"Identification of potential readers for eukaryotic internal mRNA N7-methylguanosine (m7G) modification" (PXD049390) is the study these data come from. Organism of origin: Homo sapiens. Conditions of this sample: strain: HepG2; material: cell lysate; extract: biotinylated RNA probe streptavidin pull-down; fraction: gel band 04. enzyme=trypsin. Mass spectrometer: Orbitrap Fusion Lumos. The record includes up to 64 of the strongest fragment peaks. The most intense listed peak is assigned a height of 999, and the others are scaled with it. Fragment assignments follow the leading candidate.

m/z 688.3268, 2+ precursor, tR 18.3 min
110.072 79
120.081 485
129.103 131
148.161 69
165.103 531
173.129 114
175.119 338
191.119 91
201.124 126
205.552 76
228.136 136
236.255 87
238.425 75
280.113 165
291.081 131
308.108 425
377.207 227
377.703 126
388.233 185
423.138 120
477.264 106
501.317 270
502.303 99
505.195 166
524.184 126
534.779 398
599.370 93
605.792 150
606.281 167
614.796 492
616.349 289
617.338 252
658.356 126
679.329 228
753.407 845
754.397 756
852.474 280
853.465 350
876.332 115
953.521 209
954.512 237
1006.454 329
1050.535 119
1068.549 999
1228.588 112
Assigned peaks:
  110.072 imm H
  120.081 imm F
  173.129 int. TV-CO
  175.119 y1
  201.124 int. TV
  280.113 a2
  308.108 b2
  377.207 y6++
  388.233 y3
  423.138 b3
  477.264 y8++
  501.317 y4
  524.184 b4
  534.779 y9++
  605.792 y10-H2O++
  606.281 y10-NH3++
  614.796 y10++
  616.349 y5
  679.329 prec-H2O++
  753.407 y6
  852.474 y7
  953.521 y8
  1050.535 y9-H2O
  1068.549 y9
  1228.588 y10
Proposed sequence: FC(cam)N(deam)TVHDIVNR
Confidence: confident, 99%
Modified residues: carbamidomethylation on C2 and deamidation on N3 | Monoisotopic mass: 1374.6350 Da | Intensity explained: 64% | Bond coverage: 9 of 10 | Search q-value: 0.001 | Protein: Cleavage and polyadenylation specificity factor subunit 3 (CPSF3, Q9UKF6) | Position in protein: 222-232 | Species: Homo sapiens | Observed mass: 1374.639 Da | Order not fixed by the main ion series: V9-N10